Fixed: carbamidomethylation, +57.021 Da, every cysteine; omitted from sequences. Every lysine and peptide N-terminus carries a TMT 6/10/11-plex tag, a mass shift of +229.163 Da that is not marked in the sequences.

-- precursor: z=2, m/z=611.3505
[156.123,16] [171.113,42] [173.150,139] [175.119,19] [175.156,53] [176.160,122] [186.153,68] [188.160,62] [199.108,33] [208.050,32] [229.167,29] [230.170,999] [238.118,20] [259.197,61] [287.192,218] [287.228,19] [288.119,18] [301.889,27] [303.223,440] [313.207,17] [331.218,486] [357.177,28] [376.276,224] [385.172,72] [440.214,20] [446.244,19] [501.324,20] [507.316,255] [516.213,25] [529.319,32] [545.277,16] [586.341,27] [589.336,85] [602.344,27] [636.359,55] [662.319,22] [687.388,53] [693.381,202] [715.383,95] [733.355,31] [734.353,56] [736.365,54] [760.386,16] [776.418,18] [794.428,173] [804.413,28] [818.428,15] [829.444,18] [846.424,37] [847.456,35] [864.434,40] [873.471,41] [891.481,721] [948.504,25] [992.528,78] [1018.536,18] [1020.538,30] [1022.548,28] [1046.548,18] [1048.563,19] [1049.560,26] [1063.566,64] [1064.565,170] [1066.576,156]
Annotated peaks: y1 +K 376.276, y2 +M 507.316, y3 +E 636.359, y4 +G 693.381, y5 +T 794.428, y6 +P 891.481, y6++ 446.244, b1 +T 331.218, b3 +PT 529.319, b4 +G 586.341, b5 +E 715.383, b6 +M 846.424, y5-H2O 776.418, y6-H2O 873.471, a1 303.223, a3 501.324, a5 687.388, a6 818.428, prec-H2O++ 602.344, int(PT-CO) 171.113, int(PT) 199.108, int(TGE) 288.119, int(PTGE) 385.172, int(PTGEM) 516.213, tag ion 230.170
Suggested sequence: TPTGEMK (99%)
Mods: only the fixed ones
Calculated monoisotopic mass: 1220.6841 Da
Matched intensity: 68%
Backbone bonds with an ion: 6 of 6
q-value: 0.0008
From protein: Myosin light chain 4 (Myl4, P09541)
Location: 62-68
Organism: Mus musculus
Measured neutral mass: 1220.686 Da

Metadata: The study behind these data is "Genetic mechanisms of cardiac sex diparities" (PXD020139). The sample was obtained from Mus musculus. Conditions of this sample: material: heart; mixed conditions: sexes and strains or genotypes in one TMT set; fraction: 3. Proteolysis was carried out with trypsin. Peptides were fragmented with HCD and the spectra were recorded on Q Exactive HF.